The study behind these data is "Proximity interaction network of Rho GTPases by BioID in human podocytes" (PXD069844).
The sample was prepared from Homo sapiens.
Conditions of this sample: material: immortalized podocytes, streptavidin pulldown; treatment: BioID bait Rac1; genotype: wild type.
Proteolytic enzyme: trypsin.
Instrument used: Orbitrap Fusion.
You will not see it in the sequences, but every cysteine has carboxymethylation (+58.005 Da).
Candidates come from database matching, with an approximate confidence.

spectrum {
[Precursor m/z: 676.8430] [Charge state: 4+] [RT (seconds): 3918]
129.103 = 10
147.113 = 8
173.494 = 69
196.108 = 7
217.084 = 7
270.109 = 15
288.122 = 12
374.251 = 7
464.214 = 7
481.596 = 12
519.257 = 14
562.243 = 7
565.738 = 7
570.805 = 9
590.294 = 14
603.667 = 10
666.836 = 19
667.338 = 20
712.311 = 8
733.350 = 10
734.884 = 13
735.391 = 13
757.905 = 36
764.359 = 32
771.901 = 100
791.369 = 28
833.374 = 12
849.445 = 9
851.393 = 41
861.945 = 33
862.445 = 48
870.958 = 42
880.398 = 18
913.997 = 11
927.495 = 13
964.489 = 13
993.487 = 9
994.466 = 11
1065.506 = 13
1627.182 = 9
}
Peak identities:
- y4, 519.26
- y5, 590.29
- y7, 764.36
- y8, 851.39
- y9, 964.49
- b12^2+, 666.84
- b14^2+, 771.90
- b16^2+, 870.96
- b17^2+, 927.50
- y8-H2O, 833.37
- b16-H2O^2+, 861.95
- b16-NH3^2+, 862.45
- internal-ES, 217.08
- internal-GTE-H2O, 270.11
- internal-GTE, 288.12
- b12^2+ 13C, 667.34
Peptide candidates:
#1 LREQGTESRSSTPLPTISSSAENTR (highly likely, 90%)
Elemental formula: C109H186N36O44
Calculated monoisotopic mass: 2703.3424 Da
Error: +0.2 ppm
Bonds covered: 7 of 24
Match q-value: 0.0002
Species: Homo sapiens
Observed mass: 2703.343 Da